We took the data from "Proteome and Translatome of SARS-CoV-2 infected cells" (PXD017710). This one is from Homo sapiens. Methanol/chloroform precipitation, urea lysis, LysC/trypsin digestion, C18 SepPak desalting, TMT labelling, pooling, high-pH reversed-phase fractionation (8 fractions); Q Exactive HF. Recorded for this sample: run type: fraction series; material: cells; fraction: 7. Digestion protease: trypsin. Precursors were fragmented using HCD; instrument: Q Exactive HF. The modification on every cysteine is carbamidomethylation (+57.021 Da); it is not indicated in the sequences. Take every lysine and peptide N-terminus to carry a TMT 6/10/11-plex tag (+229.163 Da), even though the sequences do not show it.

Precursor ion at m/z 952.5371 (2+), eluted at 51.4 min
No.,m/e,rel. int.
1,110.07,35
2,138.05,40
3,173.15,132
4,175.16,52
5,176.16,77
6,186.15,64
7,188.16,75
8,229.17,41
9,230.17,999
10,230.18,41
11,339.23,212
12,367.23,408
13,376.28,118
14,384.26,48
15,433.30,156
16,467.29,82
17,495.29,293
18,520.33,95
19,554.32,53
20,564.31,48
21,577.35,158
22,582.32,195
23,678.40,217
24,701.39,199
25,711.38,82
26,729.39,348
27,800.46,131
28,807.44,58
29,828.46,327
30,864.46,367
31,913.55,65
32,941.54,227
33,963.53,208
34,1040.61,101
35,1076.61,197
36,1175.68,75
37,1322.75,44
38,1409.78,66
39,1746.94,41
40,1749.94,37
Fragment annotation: y1 at 376.28 | y2 at 433.30 | y3 at 520.33 | y4 at 577.35 | y5 at 678.40 | y6 at 807.44 | y7 at 864.46 | y8 at 963.53 | y9 at 1076.61 | y10 at 1175.68 | y11 at 1322.75 | y12 at 1409.78 | b1 at 367.23 | b2 at 495.29 | b3 at 582.32 | b4 at 729.39 | b5 at 828.46 | b6 at 941.54 | b7 at 1040.61 | b3-H2O at 564.31 | b4-H2O at 711.38 | a1 at 339.23 | a2 at 467.29 | a3 at 554.32 | a4 at 701.39 | a5 at 800.46 | a6 at 913.55 | imm(H) at 110.07 | cleaved tag at 230.17
Candidate: HQSFVLVGETGSGK
How sure: almost certain, 99%
Theoretical neutral mass: 1903.0569 Da
Precursor mass error: +1.4 ppm
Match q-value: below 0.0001
Source protein: ATP-dependent RNA helicase DHX15 (DHX15, O43143)
Location: 153-166
Order not shown by the fragments: none